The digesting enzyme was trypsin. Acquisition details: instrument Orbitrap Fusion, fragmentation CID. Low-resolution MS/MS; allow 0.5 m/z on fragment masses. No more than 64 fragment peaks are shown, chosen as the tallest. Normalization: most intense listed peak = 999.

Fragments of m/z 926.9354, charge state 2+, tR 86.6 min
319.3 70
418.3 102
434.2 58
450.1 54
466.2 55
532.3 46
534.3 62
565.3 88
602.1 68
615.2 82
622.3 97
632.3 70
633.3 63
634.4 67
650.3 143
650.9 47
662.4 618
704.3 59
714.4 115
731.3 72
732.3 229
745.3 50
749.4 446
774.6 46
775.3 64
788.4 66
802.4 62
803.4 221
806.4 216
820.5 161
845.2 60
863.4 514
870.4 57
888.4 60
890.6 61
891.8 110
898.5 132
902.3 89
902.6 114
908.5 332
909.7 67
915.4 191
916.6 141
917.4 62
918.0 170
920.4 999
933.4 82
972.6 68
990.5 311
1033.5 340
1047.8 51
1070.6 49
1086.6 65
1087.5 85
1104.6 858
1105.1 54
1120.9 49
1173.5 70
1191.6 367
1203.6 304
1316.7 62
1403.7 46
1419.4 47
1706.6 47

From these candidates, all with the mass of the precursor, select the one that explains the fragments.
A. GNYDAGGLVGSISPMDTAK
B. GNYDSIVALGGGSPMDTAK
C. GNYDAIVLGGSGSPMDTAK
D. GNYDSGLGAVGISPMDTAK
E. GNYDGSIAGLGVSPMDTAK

B, sequence GNYDSIVALGGGSPMDTAK. How many b and y ions does each candidate match? 13 for A, 24 for B, 16 for C, 13 for D and 12 for E.

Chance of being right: 99%
Fragment assignments:
319.3  y3
434.2  y4
565.3  y5
662.4  y6
806.4  y8
863.4  y9
920.4  y10
1033.5  y11
1104.6  y12
1203.6  y13
1316.7  y14
1403.7  y15
898.5  y18 2+
450.1  b4
650.3  b6
820.5  b8
933.4  b9
990.5  b10
1191.6  b13
788.4  y8-H2O
632.3  b6-H2O
802.4  b8-H2O
803.4  b8-NH3
915.4  b9-H2O
972.6  b10-H2O
1173.5  b13-H2O
622.3  a6
732.3  b7-NH3 or y7-NH3
749.4  y7 or b7
1087.5  b12-NH3 or y12-NH3
918.0  parent-H2O 2+